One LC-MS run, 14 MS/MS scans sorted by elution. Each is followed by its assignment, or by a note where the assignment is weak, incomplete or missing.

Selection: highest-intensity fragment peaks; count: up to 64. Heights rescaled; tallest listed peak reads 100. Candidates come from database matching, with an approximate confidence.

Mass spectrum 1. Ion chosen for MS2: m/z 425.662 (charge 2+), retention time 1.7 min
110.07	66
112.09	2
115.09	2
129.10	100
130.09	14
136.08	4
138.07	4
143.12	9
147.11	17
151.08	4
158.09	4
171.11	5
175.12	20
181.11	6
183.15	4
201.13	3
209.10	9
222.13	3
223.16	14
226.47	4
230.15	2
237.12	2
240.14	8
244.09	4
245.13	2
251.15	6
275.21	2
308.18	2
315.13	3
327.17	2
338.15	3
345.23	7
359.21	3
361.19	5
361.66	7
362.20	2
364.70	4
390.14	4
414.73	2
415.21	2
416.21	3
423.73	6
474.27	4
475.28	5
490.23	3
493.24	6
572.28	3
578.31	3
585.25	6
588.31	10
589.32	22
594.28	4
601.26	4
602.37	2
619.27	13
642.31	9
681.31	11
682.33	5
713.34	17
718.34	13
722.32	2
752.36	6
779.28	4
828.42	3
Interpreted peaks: no ion series assigned
Sequences that fit: none found

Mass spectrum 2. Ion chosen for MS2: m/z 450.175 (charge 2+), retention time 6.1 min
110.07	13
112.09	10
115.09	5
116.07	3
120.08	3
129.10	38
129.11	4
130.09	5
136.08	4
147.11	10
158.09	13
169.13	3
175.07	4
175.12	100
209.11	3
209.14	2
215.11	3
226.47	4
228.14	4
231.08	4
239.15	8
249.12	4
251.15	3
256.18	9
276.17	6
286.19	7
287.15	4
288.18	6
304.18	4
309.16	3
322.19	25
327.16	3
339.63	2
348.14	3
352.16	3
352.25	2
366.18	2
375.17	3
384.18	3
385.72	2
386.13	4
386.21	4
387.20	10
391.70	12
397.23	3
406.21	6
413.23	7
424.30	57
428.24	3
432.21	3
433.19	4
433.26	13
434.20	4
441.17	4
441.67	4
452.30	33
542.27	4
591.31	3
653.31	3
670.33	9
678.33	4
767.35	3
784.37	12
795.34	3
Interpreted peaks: no ion series assigned
Sequences that fit: no peptide assigned

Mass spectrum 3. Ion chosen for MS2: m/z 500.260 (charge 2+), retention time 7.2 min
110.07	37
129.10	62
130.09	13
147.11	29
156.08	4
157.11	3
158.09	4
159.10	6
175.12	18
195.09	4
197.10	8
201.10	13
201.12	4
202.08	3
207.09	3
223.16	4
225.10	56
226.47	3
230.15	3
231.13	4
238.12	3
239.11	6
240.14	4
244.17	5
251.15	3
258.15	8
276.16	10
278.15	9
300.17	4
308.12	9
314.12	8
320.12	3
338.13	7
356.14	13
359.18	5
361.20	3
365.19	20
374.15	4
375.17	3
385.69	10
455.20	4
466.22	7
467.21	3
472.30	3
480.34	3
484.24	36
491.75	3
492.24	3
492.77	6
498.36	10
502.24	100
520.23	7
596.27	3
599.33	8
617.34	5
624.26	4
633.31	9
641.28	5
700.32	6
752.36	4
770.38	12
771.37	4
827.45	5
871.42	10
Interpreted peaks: no ion series assigned
Sequences that fit: none found

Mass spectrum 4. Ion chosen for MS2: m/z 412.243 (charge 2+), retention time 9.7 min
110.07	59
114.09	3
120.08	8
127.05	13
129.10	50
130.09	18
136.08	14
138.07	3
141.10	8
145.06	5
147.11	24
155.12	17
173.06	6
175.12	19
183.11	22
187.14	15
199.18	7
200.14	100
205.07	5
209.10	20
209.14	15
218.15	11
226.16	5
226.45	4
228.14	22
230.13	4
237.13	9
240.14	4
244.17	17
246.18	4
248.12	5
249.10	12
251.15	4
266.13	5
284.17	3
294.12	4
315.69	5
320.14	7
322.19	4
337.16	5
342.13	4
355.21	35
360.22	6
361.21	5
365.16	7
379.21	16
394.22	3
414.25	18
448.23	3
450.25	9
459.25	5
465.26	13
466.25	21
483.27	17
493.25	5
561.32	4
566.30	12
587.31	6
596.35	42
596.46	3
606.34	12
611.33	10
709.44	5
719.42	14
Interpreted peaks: 200.14 = a2 | 110.07 = Imm-H | 129.10 = y1-18 | 596.35 = y5 | 355.21 = y3 | 147.11 = y1 | 228.14 = b2 | 466.25 = y4-17 | 209.10 = int. HA | 130.09 = y1-17 | 483.27 = y4 | 379.21 = int. IQH | 465.26 = y4-18 | 606.34 = b5 | 218.15 = y2 | 450.25 = int. IQHA | 266.13 = int. QH | 709.44 = y6 | 337.16 = int. QHA
Sequences that fit:
* NLIQHAK (prob. 0.95)
PTMs: none
Molecular formula: C36H62N12O10
Monoisotopic mass: 822.4712 Da
Matched intensity: 58%
Bonds covered: 6 of 6

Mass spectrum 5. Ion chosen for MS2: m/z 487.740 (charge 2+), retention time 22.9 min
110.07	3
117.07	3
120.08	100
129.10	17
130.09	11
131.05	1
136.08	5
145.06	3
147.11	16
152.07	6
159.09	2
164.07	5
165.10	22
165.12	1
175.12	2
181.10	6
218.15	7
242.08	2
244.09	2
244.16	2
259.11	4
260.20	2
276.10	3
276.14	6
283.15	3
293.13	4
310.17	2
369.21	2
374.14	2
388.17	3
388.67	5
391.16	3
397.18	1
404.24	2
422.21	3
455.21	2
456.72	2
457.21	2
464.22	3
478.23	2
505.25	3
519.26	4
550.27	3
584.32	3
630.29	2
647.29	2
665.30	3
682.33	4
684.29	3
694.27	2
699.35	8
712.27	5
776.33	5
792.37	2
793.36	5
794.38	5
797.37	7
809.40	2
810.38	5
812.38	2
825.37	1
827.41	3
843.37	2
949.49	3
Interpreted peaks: 129.10 = y1-18 | 147.11 = y1 | 130.09 = y1-17 | 699.35 = y6 | 276.14 = b2 | 259.11 = b2-17 | 682.33 = y6-17 | 519.26 = b4 | 391.16 = b3 | 110.07 = Imm-H | 584.32 = y5 | 374.14 = b3-17
Sequences that fit:
* KM(+15.99)DKGDHK (prob. 0.35)
* QFDHDKGK (prob. 0.10)
* YGRSNSYK (prob. 0.10)
Different peptides fit this precursor.

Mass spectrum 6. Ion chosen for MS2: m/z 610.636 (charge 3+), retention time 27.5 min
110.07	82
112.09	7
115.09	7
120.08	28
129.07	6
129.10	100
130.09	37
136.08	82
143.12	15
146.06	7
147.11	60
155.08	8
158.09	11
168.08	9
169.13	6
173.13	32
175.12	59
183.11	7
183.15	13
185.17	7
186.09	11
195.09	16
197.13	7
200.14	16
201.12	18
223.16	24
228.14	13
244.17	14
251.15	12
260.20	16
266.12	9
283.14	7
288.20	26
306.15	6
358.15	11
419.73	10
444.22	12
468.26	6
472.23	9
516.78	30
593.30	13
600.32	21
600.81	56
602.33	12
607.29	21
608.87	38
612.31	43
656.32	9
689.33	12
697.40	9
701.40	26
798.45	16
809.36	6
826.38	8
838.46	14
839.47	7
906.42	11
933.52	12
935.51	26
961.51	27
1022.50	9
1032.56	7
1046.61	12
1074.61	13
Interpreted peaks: 110.07 = Imm-H | 136.08 = Imm-Y | 175.12 = y1 | 288.20 = y2 | 223.16 = a2 | 689.33 = y6 | 251.15 = b2 | 158.09 = y1-17 | 358.15 = int. YHG | 112.09 = Imm-R-17 | 809.36 = y7-17
Sequences that fit:
* HIVQIYSYHGNDDIR (prob. 0.50)

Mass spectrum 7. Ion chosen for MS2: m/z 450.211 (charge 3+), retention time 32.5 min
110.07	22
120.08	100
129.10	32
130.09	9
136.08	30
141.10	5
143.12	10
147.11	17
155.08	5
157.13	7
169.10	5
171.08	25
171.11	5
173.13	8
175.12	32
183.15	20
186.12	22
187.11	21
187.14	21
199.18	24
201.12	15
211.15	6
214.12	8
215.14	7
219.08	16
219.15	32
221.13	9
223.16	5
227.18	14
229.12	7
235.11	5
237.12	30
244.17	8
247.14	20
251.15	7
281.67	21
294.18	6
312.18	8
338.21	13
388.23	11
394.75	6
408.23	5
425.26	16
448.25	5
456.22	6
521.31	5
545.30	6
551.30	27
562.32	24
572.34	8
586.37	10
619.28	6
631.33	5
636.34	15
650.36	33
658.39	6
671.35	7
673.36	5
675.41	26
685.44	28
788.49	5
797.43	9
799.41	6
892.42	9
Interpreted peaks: 129.10 = y1-18 | 136.08 = Imm-Y | 110.07 = Imm-H | 186.12 = y2-18 | 187.11 = y2-17 | 147.11 = y1 | 219.08 = a2 | 130.09 = y1-17 | 892.42 = y8 | 619.28 = y5 | 456.22 = y4
Sequences that fit:
* DMPLSSVYHDGK (prob. 0.80)
Likely also present: VFVYGVGR, charge 2, m/z 448.75; its peaks: 175.12 = y1 | 247.14 = b2 | 388.23 = y4 | 551.30 = y5 | 650.36 = y6 | 797.43 = y7

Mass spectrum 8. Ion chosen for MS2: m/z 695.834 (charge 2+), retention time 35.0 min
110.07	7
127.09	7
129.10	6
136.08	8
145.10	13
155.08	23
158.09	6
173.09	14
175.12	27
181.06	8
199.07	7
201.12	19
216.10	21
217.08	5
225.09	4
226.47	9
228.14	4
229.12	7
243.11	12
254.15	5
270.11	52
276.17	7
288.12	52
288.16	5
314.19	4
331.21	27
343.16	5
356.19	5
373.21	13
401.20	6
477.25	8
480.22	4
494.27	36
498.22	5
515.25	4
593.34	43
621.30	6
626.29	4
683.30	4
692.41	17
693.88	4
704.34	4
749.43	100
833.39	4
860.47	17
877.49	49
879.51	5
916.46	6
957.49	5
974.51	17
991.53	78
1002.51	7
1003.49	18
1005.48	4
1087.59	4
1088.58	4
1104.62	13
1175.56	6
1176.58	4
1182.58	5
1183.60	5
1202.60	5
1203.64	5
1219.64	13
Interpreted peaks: no ion series assigned
Sequences that fit: not identified
A peptide near this m/z would explain some peaks: ATDLNQGVVYGVR, charge 2, m/z 696.37; its peaks: 173.09 = b2 | 175.12 = y1 | 288.12 = b3 | 331.21 = y3 | 401.20 = b4 | 494.27 = y4 | 515.25 = b5 | 593.34 = y5 | 692.41 = y6 | 749.43 = y7 | 877.49 = y8 | 991.53 = y9 | 1219.64 = y11

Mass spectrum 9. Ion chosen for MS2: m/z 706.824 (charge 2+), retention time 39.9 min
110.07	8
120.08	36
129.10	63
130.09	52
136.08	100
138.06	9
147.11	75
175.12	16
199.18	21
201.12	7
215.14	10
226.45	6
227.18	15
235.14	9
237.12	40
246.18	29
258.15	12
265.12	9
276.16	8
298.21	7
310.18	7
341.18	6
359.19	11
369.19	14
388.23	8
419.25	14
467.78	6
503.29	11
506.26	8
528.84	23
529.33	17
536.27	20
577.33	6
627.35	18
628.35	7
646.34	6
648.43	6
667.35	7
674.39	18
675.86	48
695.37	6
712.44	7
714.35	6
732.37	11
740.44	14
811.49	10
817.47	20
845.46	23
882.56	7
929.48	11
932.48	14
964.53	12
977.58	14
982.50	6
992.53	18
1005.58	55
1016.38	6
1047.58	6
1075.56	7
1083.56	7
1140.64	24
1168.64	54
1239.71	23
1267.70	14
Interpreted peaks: no ion series assigned
Sequences that fit: unknown
A peptide near this m/z would explain some peaks: LEDLRIPPAYVK, charge 2, m/z 707.41; its peaks: 147.11 = y1 | 246.18 = y2 | 577.33 = y5 | 674.39 = y6 | 1005.58 = b9 | 1168.64 = b10 | 1267.70 = b11

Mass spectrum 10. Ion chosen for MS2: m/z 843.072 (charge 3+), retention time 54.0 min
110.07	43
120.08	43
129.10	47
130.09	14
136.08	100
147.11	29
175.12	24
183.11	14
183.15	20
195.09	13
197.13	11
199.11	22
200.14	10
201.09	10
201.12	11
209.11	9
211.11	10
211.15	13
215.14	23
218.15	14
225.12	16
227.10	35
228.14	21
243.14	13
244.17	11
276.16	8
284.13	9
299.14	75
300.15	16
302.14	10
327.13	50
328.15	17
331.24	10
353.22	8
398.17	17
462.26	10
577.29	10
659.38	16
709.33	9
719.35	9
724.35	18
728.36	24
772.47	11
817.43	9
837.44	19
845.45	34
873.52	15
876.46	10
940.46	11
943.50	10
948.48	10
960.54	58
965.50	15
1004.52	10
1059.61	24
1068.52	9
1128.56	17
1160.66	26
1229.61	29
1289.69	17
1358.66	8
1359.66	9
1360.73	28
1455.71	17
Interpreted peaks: no ion series assigned
Sequences that fit: no confident match
A peptide near this m/z would explain some peaks: LNPETYQLFDSVEK, charge 2, m/z 841.92; its peaks: 147.11 = y1 | 228.14 = b2 | 462.26 = y4 | 724.35 = y6 | 837.44 = y7 | 965.50 = y8 | 1128.56 = y9 | 1229.61 = y10

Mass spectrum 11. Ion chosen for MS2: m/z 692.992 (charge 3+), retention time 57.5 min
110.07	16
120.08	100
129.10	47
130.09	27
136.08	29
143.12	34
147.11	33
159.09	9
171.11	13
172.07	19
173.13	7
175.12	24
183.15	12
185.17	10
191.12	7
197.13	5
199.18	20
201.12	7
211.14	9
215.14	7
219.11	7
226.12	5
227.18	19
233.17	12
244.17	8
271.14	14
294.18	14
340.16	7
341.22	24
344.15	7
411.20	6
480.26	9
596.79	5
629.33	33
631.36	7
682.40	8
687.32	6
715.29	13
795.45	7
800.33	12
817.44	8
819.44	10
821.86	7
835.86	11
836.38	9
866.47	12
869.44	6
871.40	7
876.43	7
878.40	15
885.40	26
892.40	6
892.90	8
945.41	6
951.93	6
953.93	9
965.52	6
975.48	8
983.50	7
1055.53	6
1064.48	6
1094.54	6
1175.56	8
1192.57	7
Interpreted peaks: no ion series assigned
Sequences that fit: unknown

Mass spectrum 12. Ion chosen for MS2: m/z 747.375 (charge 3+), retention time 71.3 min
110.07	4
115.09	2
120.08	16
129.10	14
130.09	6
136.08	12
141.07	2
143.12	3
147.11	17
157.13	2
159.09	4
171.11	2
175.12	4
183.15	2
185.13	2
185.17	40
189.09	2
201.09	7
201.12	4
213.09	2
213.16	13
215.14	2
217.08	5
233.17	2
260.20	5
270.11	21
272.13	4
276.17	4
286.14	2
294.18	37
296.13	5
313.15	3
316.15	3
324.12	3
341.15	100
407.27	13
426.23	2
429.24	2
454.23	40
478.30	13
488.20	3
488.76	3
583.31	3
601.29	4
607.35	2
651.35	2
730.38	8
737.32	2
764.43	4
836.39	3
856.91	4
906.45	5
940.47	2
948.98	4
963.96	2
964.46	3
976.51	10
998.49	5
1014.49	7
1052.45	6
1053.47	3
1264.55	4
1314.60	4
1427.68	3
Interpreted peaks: no ion series assigned
Sequences that fit: unknown

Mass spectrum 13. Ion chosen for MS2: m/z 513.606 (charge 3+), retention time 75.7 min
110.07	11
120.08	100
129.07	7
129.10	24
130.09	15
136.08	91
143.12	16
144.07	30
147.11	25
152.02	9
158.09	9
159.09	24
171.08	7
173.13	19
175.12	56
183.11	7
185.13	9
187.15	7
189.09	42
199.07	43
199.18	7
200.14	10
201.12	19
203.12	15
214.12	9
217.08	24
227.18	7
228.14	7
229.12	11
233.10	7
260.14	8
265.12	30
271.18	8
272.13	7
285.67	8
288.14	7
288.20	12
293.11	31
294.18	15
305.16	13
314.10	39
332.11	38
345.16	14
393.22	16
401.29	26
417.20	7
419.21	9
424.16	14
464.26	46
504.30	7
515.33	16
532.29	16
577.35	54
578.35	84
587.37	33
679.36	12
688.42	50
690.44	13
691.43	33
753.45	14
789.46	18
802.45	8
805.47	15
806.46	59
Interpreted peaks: 136.08 = Imm-Y | 175.12 = y1 | 688.42 = y5 | 587.37 = y4 | 293.11 = b2 | 265.12 = a2 | 401.29 = y3 | 159.09 = Imm-W | 789.46 = y6 | 424.16 = b3 | 288.20 = y2 | 158.09 = y1-17 | 285.67 = y4-17^2 | 271.18 = y2-17
Sequences that fit:
* YEMVNLTTWLLR (prob. 0.99)
PTMs: none
Molecular formula: C71H111N17O19S
Monoisotopic mass: 1537.7963 Da
Matched intensity: 28%
Bonds covered: 8 of 11

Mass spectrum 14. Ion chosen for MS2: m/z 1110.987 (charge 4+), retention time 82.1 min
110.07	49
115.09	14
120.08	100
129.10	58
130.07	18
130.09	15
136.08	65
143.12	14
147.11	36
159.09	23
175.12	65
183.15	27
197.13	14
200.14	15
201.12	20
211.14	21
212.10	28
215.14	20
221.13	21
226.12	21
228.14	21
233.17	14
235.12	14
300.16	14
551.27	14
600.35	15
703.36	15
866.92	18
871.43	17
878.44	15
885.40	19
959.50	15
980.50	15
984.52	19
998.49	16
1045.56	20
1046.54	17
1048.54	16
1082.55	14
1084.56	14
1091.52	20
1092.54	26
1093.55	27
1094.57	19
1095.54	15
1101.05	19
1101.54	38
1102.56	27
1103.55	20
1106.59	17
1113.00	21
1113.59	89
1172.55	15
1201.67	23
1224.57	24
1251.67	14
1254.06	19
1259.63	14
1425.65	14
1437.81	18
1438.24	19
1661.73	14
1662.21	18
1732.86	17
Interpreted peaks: no ion series assigned
Sequences that fit: unidentified

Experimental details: Cleavage enzyme: trypsin. The method of fragmentation was HCD.